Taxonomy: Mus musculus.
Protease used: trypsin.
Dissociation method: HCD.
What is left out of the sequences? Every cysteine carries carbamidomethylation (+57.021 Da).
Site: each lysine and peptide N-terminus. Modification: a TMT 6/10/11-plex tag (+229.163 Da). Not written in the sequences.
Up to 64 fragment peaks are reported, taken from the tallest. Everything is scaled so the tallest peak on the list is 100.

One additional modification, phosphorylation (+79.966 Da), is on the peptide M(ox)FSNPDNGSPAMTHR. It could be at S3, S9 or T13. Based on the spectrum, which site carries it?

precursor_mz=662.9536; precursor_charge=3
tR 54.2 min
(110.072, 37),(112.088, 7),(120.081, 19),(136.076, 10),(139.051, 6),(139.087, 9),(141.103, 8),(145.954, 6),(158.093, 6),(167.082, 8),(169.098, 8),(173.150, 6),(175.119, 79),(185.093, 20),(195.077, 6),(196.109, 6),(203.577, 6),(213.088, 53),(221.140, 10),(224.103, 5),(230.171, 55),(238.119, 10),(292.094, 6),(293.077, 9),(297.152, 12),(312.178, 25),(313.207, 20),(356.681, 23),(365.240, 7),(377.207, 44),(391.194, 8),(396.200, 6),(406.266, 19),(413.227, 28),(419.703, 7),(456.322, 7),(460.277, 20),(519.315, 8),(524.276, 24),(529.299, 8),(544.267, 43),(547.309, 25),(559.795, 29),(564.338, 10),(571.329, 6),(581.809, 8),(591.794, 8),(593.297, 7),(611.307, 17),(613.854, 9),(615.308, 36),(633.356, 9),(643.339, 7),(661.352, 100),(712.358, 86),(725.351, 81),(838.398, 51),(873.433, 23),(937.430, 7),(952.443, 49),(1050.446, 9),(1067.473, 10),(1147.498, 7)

Fits S9, not T13: y4 at 544.267, y5 at 615.308 and y6 at 712.358. The ions b3 at 611.307, b4 at 725.351 and b6 at 937.430 fit S9 and not S3. The modification is assigned to S9: M(ox)FSNPDNGS(ph)PAMTHR.

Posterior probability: 0.99
Peak identities:
m/z 661.352: b4-CH4SO
m/z 712.358: y6
m/z 725.351: b4
m/z 175.119: y1
m/z 230.171: whole tag
m/z 213.088: internal PD
m/z 838.398: y8-H3PO4
m/z 952.443: y9-H3PO4
m/z 377.207: b1
m/z 544.267: y4
m/z 110.072: immonium H
m/z 615.308: y5
m/z 413.227: y3
m/z 547.309: b3-CH4SO
m/z 312.178: y2
m/z 524.276: b2
m/z 873.433: b6-CH4SO
m/z 356.681: y6++
m/z 185.093: internal PD-CO
m/z 460.277: b2-CH4SO
m/z 120.081: immonium F
m/z 611.307: b3
m/z 1067.473: y10-H3PO4
m/z 391.194: y7-H3PO4++
m/z 169.098: internal PA
m/z 141.103: internal PA-CO
m/z 937.430: b6
m/z 112.088: immonium R-NH3
m/z 593.297: b3-H2O
m/z 419.703: y8-H3PO4++
m/z 396.200: y3-NH3
m/z 158.093: y1-NH3